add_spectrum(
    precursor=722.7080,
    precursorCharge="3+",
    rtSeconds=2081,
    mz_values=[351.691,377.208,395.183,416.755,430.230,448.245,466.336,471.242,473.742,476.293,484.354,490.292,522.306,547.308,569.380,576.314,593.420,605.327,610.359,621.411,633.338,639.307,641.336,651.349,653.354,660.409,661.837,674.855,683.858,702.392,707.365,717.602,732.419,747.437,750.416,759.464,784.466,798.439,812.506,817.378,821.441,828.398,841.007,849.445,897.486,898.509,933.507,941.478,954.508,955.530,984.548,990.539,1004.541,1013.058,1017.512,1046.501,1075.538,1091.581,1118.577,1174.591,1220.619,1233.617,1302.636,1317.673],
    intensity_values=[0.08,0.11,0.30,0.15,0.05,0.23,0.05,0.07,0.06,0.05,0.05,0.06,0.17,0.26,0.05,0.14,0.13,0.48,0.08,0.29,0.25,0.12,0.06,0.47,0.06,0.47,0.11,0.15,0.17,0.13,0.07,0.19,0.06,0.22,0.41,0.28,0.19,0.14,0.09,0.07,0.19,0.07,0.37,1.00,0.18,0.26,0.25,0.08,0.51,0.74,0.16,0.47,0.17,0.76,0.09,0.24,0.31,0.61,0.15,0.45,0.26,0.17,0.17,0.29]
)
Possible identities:
  WAHPIPFPETGC[Propionamide]VLVATEK (prob. 90%)
Mods: propionamide on C12; Molecular formula: C101H152N24O27S; Error: +1.9 ppm; Bond coverage: 12 of 18; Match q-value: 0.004; Precursor neutral mass: 2165.102 Da
Annotation: 351.691 [b6(2+)], 377.208 [y3], 395.183 [b3], 430.230 [y4-H2O], 448.245 [y4], 473.742 [b8(2+)], 547.308 [y5], 605.327 [b5], 759.464 [y7], 849.445 [b7], 933.507 [y8], 990.539 [y9], 1075.538 [b9], 1091.581 [y10], 1220.619 [y11], 1233.617 [b11], 1317.673 [y12]

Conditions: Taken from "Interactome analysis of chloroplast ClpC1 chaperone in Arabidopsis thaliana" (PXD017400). Origin (species): Arabidopsis thaliana. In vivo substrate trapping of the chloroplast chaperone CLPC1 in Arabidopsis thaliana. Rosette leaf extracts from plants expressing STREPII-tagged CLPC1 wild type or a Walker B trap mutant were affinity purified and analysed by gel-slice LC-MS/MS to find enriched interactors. Protease used: trypsin. What were the spectra measured on? Q Exactive.